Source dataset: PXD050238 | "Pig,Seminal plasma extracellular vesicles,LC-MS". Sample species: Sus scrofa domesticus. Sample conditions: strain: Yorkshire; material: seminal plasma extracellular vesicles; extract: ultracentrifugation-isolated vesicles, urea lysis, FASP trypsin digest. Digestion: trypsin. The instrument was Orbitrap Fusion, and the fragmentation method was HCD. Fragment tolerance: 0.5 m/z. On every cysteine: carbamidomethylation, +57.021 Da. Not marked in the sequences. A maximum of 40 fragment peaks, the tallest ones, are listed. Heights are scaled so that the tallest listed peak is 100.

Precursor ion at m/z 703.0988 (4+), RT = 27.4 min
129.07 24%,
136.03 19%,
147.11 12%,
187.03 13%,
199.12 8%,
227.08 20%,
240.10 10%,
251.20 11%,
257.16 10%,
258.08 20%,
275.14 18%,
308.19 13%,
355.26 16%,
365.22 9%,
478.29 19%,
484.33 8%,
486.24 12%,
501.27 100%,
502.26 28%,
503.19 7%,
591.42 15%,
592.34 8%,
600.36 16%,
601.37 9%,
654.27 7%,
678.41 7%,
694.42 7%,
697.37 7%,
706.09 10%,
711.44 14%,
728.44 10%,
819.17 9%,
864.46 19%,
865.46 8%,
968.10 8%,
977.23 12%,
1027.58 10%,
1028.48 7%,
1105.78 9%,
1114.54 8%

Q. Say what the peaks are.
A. 147.11 y1 | 275.14 y2 | 501.27 y4 | 251.20 y4++ | 600.36 y5 | 728.44 y6 | 308.19 b3 | 365.22 b4 | 478.29 b5 | 591.42 b6 | 678.41 b7 | 864.46 b9 | 1027.58 b10 | 1114.54 b11 | 706.09 b14++ | 819.17 b16++ | 977.23 b20++ | 1105.78 b22++ | 129.07 y1-H2O | 257.16 y2-H2O | 258.08 y2-NH3 | 484.33 y4-NH3 | 968.10 b20-H2O++ | 711.44 y20+++ or y6-NH3 | 136.03 imm Y | 502.26 y4 13C | 865.46 b9 13C | 1028.48 b10 13C

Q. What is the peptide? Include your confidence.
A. LGHGLLSGEYSKPAPESGDGEQVPEQK (prob. 99%)

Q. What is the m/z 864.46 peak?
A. m/z 864.46 is due to b9, that is, the first 9 residues (LGHGLLSGE), charge 1+.